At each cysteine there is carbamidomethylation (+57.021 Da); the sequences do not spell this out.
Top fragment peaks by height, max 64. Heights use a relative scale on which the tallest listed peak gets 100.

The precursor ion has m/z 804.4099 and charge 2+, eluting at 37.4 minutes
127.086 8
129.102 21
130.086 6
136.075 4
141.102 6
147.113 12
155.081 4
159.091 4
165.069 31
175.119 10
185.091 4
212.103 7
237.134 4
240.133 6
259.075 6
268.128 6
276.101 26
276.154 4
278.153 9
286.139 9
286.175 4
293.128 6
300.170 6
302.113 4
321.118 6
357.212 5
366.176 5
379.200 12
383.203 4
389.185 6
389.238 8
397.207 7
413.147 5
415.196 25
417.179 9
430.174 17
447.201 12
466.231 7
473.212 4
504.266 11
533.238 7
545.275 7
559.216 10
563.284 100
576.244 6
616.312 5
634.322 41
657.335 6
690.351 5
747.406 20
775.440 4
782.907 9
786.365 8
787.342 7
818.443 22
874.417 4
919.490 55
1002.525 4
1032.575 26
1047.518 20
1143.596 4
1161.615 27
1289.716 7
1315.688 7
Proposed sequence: [Carbamyl]-M[Oxidation]QKEITALAPSTMK (75%); alternatively M[Oxidation]QK[Carbamyl]EITALAPSTMK (25%)
Too few site-determining ions to place the modification firmly.
Measured neutral mass: 1606.805 Da
Ion assignments (first sequence): 147.11 y1 | 278.15 y2 | 379.20 y3 | 466.23 y4 | 563.28 y5 | 634.32 y6 | 747.41 y7 | 818.44 y8 | 919.49 y9 | 1032.58 y10 | 1161.62 y11 | 1289.72 y12 | 447.20 b3 | 576.24 b4 | 129.10 y1-H2O | 130.09 y1-NH3 | 545.28 y5-H2O | 616.31 y6-H2O | 1143.60 y11-H2O | 383.20 b3-CH4SO | 430.17 b3-NH3 | 559.22 b4-NH3 | 185.09 internal-PS | 268.13 internal-PST-H2O | 286.14 internal-PST | 286.18 internal-ITA | 357.21 internal-TALA | 417.18 internal-PSTM

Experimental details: The sample was obtained from Homo sapiens. Recorded for this sample: clinical group: histologically normal; time: fetal; material: testis; extract: basic reversed-phase peptide fractionation; method: basic reversed-phase fractionation, LTQ Orbitrap Elite; fraction: 07. Proteolysis was carried out with trypsin. Fragmentation mode: HCD.